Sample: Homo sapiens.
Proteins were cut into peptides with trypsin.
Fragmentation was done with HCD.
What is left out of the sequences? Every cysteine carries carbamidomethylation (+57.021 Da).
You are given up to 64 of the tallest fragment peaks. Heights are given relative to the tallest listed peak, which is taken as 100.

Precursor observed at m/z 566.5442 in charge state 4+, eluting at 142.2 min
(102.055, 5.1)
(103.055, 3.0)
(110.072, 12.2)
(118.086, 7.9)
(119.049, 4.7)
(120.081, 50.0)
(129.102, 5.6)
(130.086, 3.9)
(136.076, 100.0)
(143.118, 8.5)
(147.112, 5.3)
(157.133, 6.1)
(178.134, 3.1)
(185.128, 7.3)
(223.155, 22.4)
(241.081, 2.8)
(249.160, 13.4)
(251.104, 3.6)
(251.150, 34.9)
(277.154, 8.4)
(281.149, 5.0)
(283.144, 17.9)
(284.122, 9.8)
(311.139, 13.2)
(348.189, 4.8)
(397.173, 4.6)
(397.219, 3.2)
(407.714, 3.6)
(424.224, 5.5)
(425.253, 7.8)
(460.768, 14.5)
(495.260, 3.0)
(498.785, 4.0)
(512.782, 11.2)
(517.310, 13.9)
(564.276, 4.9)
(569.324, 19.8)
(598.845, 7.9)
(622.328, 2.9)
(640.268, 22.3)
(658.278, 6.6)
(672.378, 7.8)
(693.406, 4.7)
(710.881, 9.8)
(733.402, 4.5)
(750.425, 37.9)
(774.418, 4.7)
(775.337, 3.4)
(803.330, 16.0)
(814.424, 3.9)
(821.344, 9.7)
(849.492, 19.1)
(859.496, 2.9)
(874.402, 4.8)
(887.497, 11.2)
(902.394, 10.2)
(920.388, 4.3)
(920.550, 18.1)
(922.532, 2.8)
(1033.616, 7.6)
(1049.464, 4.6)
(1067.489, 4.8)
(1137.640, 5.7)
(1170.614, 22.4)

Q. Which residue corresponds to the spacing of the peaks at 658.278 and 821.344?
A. A difference of 163.066 is observed; it matches tyrosine (Y), residue mass 163.063.

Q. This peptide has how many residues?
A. It has 18 residues.

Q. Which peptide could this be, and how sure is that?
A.
#1 EEQRDYVFYLAVGNYRLK (confident)

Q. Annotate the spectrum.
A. 136.08 = imm Y, 120.08 = imm F, 750.43 = y(6), 640.27 = b(5)-H2O, 849.49 = y(7), 283.14 = int FY-CO, 803.33 = b(6)-H2O, 460.77 = y(8)++, 517.31 = y(9)++, 249.16 = int YL-CO, 311.14 = int FY, 902.39 = b(7)-H2O, 821.34 = b(6), 277.15 = int YL, 598.85 = y(10)++, 425.25 = y(7)++, 672.38 = y(11)++, 1033.62 = y(9), 185.13 = int LA, 658.28 = b(5), 157.13 = int LA-CO, 129.10 = y(1)-H2O, 424.22 = int FYL, 147.11 = y(1), 102.06 = a(1), 1067.49 = b(8), 348.19 = int YLA, 693.41 = y(5), 1049.46 = b(8)-H2O, 733.40 = y(6)-NH3, 130.09 = y(1)-NH3, 495.26 = int FYLA, 241.08 = b(2)-H2O

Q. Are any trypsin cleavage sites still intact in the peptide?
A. The chain stayed uncut after R4 and R16, which makes 2.

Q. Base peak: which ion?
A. The ion at m/z 136.076 is imm Y, corresponding to the immonium ion of tyrosine.

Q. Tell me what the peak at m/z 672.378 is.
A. m/z 672.378, ion y(11)++, the last 11 residues (FYLAVGNYRLK), charge 2+.